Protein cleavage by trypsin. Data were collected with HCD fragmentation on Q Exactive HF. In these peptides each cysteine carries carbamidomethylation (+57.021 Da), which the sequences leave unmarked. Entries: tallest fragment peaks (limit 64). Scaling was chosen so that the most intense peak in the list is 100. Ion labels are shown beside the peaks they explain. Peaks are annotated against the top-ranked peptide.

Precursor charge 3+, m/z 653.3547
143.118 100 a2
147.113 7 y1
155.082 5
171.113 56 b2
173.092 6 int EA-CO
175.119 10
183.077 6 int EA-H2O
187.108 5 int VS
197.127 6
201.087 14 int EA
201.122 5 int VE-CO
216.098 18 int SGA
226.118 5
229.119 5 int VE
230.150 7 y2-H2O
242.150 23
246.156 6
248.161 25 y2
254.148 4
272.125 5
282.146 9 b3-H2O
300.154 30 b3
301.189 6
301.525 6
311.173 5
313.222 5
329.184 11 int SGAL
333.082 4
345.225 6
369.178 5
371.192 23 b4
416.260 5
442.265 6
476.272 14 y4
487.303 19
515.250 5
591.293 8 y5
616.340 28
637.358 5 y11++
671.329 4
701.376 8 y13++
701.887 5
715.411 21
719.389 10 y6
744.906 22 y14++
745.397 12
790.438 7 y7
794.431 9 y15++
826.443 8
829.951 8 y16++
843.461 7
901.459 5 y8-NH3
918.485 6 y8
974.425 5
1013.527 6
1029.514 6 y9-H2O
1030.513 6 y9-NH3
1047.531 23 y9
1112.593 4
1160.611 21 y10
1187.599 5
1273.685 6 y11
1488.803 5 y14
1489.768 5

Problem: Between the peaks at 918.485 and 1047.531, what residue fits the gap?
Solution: Difference 129.046, in line with glutamate (E) (residue mass 129.043).

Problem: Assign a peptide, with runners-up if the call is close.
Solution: AVEAVSGALLEQAKDVETK [99%]
Probable second peptide in the scan: AVAVGCDVSDAAQVEAAVAR [z=3] - y1 at 175.119, b3 at 242.150, y2 at 246.156, y3 at 345.225, y4 at 416.260, y6 at 616.340, y7 at 715.411, y8 at 843.461, b10 at 974.425, y12 at 1187.599